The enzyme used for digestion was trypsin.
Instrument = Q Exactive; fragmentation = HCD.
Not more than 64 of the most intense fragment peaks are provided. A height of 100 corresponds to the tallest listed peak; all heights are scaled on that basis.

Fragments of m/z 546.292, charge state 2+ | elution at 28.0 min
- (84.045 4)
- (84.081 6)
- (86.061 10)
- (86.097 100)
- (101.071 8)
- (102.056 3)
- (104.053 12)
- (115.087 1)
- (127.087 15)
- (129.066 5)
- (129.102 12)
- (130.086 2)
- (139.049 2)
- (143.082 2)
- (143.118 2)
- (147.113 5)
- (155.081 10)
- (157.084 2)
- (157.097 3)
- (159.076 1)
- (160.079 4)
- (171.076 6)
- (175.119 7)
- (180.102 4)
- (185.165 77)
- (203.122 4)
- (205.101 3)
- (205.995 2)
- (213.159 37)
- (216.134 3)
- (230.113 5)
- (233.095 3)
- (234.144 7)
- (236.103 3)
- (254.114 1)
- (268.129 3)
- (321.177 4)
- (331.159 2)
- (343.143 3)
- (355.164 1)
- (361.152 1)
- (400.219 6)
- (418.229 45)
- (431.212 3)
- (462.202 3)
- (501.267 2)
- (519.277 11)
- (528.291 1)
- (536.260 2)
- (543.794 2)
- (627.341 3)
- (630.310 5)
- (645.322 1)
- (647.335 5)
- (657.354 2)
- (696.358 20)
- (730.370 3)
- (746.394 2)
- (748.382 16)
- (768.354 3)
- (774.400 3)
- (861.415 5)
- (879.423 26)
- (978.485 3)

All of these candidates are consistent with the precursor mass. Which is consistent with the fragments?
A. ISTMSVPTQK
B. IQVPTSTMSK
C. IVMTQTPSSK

C: IVMTQTPSSK.

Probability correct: 0.99
Interpreted peaks: 84.045 (Q-NH3 immonium); 84.081 (K-NH3 immonium); 86.097 (L/I immonium); 101.071 (Q immonium); 104.053 (M immonium); 129.102 (y1-H2O); 130.086 (y1-NH3); 147.113 (y1); 185.165 (a2); 205.101 (internal MT-CO); 213.159 (b2); 216.134 (y2-H2O); 230.113 (internal TQ); 233.095 (internal MT); 234.144 (y2); 321.177 (y3); 331.159 (internal TQT); 343.143 (internal MTQ-H2O); 361.152 (internal MTQ); 400.219 (y4-H2O); 418.229 (y4); 431.212 (y8-H2O++); 462.202 (internal MTQT); 501.267 (y5-H2O); 519.277 (y5); 630.310 (y6-NH3); 647.335 (y6); 730.370 (y7-H2O); 748.382 (y7); 861.415 (y8-H2O); 879.423 (y8); 978.485 (y9)